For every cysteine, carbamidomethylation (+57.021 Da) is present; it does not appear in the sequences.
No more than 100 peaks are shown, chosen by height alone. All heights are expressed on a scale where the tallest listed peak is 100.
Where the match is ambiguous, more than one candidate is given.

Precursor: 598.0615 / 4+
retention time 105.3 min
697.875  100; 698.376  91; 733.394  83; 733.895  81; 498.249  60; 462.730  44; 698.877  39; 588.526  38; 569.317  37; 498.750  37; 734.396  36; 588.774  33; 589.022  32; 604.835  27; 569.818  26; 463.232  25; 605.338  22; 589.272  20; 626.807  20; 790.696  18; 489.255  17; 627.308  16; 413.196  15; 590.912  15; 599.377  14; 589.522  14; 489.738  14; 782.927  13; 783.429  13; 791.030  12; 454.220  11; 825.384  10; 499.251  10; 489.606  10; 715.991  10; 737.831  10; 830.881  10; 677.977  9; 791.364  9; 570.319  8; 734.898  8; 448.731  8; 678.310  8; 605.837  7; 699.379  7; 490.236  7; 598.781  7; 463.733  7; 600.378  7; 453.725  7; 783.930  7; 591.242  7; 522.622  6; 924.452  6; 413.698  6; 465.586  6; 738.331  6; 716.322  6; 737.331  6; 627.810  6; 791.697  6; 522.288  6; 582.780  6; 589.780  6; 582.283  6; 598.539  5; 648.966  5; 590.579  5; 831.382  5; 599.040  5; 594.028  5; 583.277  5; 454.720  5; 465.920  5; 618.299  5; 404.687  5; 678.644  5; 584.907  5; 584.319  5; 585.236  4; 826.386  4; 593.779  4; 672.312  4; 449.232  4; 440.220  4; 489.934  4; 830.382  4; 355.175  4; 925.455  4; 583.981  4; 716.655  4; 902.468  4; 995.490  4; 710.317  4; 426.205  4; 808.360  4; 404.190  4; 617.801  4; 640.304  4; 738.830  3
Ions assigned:
| m/z | ion |
|---|---|
| 569.317 | y11++ |
| 604.835 | y12++ |
| 697.875 | y13++ |
| 465.586 | y13+++ |
| 733.394 | y14++ |
| 782.927 | y15++ |
| 522.288 | y15+++ |
| 583.981 | y17+++ |
| 640.304 | b6+ |
| 825.384 | b8+ |
| 413.196 | b8++ |
| 924.452 | b9+ |
| 462.730 | b9++ |
| 995.490 | b10+ |
| 498.249 | b10++ |
| 626.807 | b12++ |
| 808.360 | b8-NH3+ |
| 404.190 | b8-H2O++ |
| 404.687 | b8-NH3++ |
| 453.725 | b9-H2O++ |
| 454.220 | b9-NH3++ |
| 489.738 | b10-NH3++ |
| 582.283 | b11-H2O++ |
| 582.780 | b11-NH3++ |
| 617.801 | b12-H2O++ |
| 618.299 | b12-NH3++ |
| 355.175 | WAP internal |
| 413.698 | b8++ isotope |
| 454.720 | b9-NH3++ isotope |
| 463.232 | b9++ isotope |
| 463.733 | b9++ 2nd isotope |
| 465.920 | y13+++ isotope |
| 490.236 | b10-NH3++ isotope |
| 498.750 | b10++ isotope |
| 499.251 | b10++ 2nd isotope |
| 522.622 | y15+++ isotope |
| 569.818 | y11++ isotope |
| 570.319 | y11++ 2nd isotope |
| 583.277 | b11-NH3++ isotope |
| 584.319 | y17+++ isotope |
| 605.338 | y12++ isotope |
| 605.837 | y12++ 2nd isotope |
| 627.308 | b12++ isotope |
| 627.810 | b12++ 2nd isotope |
| 698.376 | y13++ isotope |
| 698.877 | y13++ 2nd isotope |
| 699.379 | y13++ 3rd isotope |
| 733.895 | y14++ isotope |
| 734.396 | y14++ 2nd isotope |
| 734.898 | y14++ 3rd isotope |
| 783.429 | y15++ isotope |
| 783.930 | y15++ 2nd isotope |
| 826.386 | b8+ isotope |
| 925.455 | b9+ isotope |
Candidate peptides: {"QHSSSINAVAWAPSGLHVVSVDK": "90%"}
Elemental formula: C105H165N31O33 | Calculated mass: 2388.2186 Da | Share of listed intensity explained: 70% | Backbone bonds with an ion: 6 of 22 | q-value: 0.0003 | Protein: Autophagy-related protein 16-1 (Atg16l1, Q8C0J2) | Taxon: Mus musculus | Residues the ladder does not order: Q1-I6, N7-A8, P13-K23

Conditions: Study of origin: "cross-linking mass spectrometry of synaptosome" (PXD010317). The sample derives from Mus musculus. Conditions of this sample: run type: fraction series; strain: C57BL/6; material: hippocampus; extract: synaptosome fraction; treatment: DSSO cross-linking; fraction: SCX fraction 18. Digestion enzyme: trypsin. Peptides were fragmented with CID and the spectra were recorded on LTQ Orbitrap Elite.